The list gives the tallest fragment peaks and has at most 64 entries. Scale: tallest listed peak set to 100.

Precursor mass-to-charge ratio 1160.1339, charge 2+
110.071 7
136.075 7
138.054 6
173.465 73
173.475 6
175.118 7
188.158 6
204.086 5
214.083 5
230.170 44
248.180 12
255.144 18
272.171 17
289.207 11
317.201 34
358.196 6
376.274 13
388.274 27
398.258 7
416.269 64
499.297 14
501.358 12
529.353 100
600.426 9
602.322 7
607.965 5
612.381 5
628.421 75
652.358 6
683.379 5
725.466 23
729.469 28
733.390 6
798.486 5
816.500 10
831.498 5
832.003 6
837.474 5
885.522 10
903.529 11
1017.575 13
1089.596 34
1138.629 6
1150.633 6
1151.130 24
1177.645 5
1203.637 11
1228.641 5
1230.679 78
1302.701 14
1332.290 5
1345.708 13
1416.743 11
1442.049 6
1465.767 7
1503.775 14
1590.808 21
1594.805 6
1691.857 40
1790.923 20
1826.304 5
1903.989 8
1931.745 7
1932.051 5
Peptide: (tmt)-SVLVTSSADGGVYELINLPR
Estimated confidence: very high
Modifications: a TMT 6/10/11-plex tag on the N-terminus
Formula: C100[13C]4H172N25[15N]O33
Calculated mass: 2318.2685 Da
Precursor error: -6.6 ppm
Bonds covered: 17 of 19
Protein match: Coatomer subunit alpha (CTHT_0049000, G0SB59)
Species: Chaetomium thermophilum
Precursor neutral mass: 2318.253 Da
Residues the ladder does not order: N17-L18
Peak identities:
ion	m/z
Imm-Y	136.08
y1	175.12
whole tag	230.17
y2-NH3	255.14
y2	272.17
a1	289.21
b1	317.20
a2	388.27
b2-H2O	398.26
b2	416.27
y4	499.30
a3	501.36
b3	529.35
a4	600.43
y5	612.38
b4	628.42
y6	725.47
b5	729.47
b6-H2O	798.49
b6	816.50
y7-NH3	837.47
b7-H2O	885.52
b7	903.53
y8	1017.58
b9	1089.60
precursor-H2O++	1151.13
b11	1203.64
y11	1230.68
b12	1302.70
y12	1345.71
y13	1416.74
b13	1465.77
y14	1503.78
y15	1590.81
b14	1594.81
y16	1691.86
y17	1790.92
y18	1903.99

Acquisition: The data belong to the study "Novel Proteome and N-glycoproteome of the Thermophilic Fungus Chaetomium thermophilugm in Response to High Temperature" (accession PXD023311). Source organism: Thermochaetoides thermophila. Experimental condition: strain: CGMCC 3.17990; material: mycelium; medium: CCM medium; time: 3 days growth; temperature: 30, 50 and 55 °C mixed in one TMT set; fraction: 13. enzyme=trypsin. Note that the data were acquired on Q Exactive Plus with HCD fragmentation.